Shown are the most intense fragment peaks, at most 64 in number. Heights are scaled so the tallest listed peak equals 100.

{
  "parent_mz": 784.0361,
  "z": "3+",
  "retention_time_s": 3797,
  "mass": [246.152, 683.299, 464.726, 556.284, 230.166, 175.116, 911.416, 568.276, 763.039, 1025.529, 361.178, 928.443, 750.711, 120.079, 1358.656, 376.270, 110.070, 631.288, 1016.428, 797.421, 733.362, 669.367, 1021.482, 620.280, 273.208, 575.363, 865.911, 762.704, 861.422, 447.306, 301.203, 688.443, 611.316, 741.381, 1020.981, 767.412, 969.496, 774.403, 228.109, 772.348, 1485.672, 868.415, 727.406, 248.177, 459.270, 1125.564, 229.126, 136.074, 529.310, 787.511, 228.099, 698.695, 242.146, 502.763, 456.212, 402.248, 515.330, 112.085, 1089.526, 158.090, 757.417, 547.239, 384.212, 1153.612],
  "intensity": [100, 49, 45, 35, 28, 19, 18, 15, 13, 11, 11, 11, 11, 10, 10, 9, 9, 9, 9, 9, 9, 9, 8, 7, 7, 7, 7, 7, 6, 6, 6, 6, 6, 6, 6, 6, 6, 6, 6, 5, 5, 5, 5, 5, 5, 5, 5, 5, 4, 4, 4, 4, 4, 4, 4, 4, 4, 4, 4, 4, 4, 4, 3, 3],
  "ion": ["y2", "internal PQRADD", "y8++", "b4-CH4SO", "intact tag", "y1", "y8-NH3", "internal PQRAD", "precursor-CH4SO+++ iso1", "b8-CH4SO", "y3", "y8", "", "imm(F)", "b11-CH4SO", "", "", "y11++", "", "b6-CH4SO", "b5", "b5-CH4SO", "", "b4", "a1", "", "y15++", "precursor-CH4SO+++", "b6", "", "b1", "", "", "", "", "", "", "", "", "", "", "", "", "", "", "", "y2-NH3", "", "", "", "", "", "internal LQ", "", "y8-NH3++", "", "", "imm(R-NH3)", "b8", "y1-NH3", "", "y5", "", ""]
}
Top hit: [TMT6plex]-AM[Oxidation]GN[Deamidated]LQIDFADPQRADDAR - fairly confident, 95%
Modifications: a TMT 6/10/11-plex tag on the N-terminus, oxidation on M2 and deamidation on N4 | Error: -15.2 ppm | Explained intensity: 72% | Bonds covered: 10 of 18 | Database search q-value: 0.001 | Protein match: Guanine nucleotide-binding protein G(i) subunit alpha-2 (Gnai2, P08752) | Protein positions: 87-105 | Protein's organism: Mus musculus | Measured neutral mass: 2349.086 Da | Order not shown by the fragments: M2-N4, I7-D8, F9-D11, P12-R14, A15-D16

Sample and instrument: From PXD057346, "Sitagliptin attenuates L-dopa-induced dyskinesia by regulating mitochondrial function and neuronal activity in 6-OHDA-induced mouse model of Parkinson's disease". Sample from Mus musculus. Experimental condition: run type: fraction series; material: striatum; mixed conditions: vehicle + L-dopa and sitagliptin + L-dopa; fraction: fraction 11. The protease used was trypsin. Precursors were fragmented using HCD; instrument: Orbitrap Exploris 240.